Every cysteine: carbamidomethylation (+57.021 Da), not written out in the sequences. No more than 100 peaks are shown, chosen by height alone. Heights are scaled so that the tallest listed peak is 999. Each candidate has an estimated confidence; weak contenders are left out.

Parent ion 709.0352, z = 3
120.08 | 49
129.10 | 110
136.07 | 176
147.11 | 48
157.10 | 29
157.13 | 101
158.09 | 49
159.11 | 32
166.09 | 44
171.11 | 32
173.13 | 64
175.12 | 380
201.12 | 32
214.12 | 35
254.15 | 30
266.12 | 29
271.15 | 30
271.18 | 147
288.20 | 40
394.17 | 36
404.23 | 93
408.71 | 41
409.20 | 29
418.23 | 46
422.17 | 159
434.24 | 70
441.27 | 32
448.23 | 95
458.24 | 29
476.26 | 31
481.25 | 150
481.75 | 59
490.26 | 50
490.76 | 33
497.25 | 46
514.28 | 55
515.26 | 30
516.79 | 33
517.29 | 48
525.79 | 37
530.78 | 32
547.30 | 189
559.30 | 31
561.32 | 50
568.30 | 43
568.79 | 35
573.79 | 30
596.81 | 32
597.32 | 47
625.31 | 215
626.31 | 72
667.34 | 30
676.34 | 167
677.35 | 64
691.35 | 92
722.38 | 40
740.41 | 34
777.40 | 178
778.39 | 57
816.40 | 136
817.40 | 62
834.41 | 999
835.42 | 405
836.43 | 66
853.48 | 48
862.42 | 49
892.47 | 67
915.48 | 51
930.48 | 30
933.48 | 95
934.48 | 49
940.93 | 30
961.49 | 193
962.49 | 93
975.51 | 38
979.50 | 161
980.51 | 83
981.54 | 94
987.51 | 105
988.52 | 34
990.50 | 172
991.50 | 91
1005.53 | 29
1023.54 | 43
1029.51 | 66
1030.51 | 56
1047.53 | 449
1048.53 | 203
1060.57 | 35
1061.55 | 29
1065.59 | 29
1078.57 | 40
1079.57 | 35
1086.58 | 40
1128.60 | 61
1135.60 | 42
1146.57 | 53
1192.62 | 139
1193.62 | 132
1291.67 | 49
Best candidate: VM(ox)IHQPLGSVGGVGTEVCIR
Estimated confidence: secure
Alternatives: none close
PTMs: oxidation on M2; Precursor error: +0.8 ppm; Matched intensity: 74%; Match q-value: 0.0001; Residues whose order the peaks leave open: V1-H4, P6-L7
What each peak is:
mz,ion
129.10,int. VG-CO
157.10,int. VG
158.09,y1-NH3+
171.11,int. LG
175.12,y1+
214.12,int. VGG
266.12,int. HQ
271.18,y2-NH3+
288.20,y2+
408.71,y7-H2O++
409.20,y7-H2O++ M+1
418.23,b7++
448.23,y3+
458.24,y8-H2O++
481.25,b9-H2O++
481.75,b9-H2O++ M+1
490.26,b9++
490.76,b9++ M+1
497.25,b4+
515.26,y10-H2O++
530.78,b10-H2O++
547.30,y4+
559.30,b11-H2O++
561.32,b5-CH4SO+
568.30,b11++
596.81,b12++
597.32,a5+
625.31,b5+
626.31,b5+ M+1
676.34,y5+
677.35,y5+ M+1
777.40,y6+
816.40,y7-H2O+
834.41,y7+
835.42,y7+ M+1
892.47,b8+
915.48,y8-H2O+
933.48,y8+
961.49,b9-H2O+
962.49,b9-H2O+ M+1
979.50,b9+
980.51,b9+ M+1
990.50,y9+
991.50,y9+ M+1
1029.51,y10-H2O+
1030.51,y10-H2O+ M+1
1047.53,y10+
1048.53,y10+ M+1
1060.57,b10-H2O+
1061.55,b10-NH3+
1078.57,b10+
1079.57,b10+ M+1
1128.60,y11-H2O+
1135.60,b11+
1192.62,b12+
1193.62,b12+ M+1
1291.67,b13+

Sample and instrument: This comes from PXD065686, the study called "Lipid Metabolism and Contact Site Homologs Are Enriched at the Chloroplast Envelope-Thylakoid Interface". The sample was obtained from Lathyrus oleraceus. Recorded for this sample: material: chloroplast membrane fraction; extract: sucrose gradient membrane fraction, in-gel tryptic digest. Digested with trypsin. MS instrument: Orbitrap Eclipse.